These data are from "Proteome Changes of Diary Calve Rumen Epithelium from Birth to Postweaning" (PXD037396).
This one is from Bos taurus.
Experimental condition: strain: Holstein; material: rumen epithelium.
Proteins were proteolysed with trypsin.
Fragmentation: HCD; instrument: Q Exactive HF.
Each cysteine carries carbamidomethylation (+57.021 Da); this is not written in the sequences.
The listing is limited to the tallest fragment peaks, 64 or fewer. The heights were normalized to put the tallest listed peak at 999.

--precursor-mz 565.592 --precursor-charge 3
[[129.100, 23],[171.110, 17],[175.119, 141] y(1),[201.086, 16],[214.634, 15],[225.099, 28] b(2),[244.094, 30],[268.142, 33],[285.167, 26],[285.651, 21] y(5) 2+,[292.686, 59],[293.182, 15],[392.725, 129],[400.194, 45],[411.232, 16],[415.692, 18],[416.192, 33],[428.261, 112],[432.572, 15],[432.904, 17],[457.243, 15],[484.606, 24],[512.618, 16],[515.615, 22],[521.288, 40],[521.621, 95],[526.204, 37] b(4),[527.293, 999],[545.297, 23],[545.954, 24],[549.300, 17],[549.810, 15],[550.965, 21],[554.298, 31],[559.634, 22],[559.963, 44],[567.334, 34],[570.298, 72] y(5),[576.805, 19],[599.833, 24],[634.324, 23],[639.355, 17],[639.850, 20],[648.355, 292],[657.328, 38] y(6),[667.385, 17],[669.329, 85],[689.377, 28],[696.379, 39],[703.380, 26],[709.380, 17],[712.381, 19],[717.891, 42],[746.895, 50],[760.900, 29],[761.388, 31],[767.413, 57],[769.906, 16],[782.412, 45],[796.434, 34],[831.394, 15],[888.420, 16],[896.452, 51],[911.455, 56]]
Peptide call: SHWDPETGQSPSNPR
Confidence: high
Modified residues: none
Molecular formula: C71H103N23O26
Bond coverage: 5 of 14
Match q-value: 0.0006
Protein: NAD(P)H oxidase (H2O2-forming) (DUOX2, E1BMS3)
Position in protein: 155-169
Measured neutral mass: 1693.754 Da